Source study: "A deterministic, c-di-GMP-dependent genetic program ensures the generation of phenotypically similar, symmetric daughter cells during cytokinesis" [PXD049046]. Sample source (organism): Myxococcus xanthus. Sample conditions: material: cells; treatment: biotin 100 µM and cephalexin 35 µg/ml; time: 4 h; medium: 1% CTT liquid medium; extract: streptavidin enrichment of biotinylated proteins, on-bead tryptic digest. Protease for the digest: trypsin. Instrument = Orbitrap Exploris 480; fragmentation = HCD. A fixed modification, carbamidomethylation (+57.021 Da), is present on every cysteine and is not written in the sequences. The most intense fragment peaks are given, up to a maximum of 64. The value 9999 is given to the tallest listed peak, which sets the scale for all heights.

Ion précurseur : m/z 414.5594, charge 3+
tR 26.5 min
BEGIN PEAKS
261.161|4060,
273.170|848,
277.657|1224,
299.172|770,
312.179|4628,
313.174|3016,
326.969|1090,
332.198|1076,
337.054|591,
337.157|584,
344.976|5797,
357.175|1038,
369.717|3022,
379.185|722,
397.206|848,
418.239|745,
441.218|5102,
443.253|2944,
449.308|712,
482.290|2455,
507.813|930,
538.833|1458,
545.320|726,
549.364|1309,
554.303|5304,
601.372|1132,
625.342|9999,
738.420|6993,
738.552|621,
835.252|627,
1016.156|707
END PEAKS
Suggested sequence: DQLFLALEHR 0.99
Elemental formula: C56H88N16O16; Calculated monoisotopic mass: 1240.6564 Da; Mass error: -0.0 ppm; Bond coverage: 6 of 9; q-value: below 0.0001; Observed mass: 1240.656 Da; Residues the ladder does not order: D1-L3, H9-R10
Explained peaks: 312.179 -> y2 | 441.218 -> y3 | 554.303 -> y4 | 277.657 -> y4^2 | 625.342 -> y5 | 313.174 -> y5^2 | 738.420 -> y6 | 369.717 -> y6^2 | 443.253 -> y7^2 | 357.175 -> b3 | 261.161 -> int LF | 332.198 -> int FLA